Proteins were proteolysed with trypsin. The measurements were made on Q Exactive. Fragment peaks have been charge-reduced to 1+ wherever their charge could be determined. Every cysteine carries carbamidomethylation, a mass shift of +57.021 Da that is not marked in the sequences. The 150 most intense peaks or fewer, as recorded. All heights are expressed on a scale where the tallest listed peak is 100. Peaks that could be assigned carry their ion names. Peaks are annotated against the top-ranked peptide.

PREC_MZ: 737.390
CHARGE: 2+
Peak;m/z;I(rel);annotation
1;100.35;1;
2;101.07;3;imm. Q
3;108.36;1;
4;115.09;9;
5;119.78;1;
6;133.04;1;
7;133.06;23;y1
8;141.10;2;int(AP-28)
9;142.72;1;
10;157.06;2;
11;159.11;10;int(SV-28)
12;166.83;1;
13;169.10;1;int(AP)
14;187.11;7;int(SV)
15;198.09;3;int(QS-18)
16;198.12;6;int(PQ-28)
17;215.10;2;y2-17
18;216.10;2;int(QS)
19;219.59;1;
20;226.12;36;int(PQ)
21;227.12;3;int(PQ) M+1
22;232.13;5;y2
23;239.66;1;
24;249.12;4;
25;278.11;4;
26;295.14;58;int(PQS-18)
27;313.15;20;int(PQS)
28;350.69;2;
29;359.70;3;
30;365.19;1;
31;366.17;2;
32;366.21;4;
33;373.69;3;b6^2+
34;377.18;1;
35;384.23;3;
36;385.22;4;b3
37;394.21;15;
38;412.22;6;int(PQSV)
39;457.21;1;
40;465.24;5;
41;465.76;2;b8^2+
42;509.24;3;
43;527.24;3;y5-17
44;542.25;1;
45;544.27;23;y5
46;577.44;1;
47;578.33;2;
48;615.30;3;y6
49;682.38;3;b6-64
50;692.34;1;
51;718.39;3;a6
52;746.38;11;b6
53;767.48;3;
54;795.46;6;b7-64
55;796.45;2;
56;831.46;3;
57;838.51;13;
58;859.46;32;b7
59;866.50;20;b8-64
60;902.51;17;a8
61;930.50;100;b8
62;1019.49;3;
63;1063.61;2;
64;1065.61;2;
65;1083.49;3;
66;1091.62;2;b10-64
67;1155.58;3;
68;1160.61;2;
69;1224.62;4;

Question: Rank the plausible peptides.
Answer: RVEM(+15.99)TILAPQSVN
Chance of being right: 99%

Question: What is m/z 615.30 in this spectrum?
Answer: m/z 615.30 = y6; the last 6 residues (APQSVN), charge 1+.

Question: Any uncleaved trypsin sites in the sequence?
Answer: Yes: after R1 (1 in all).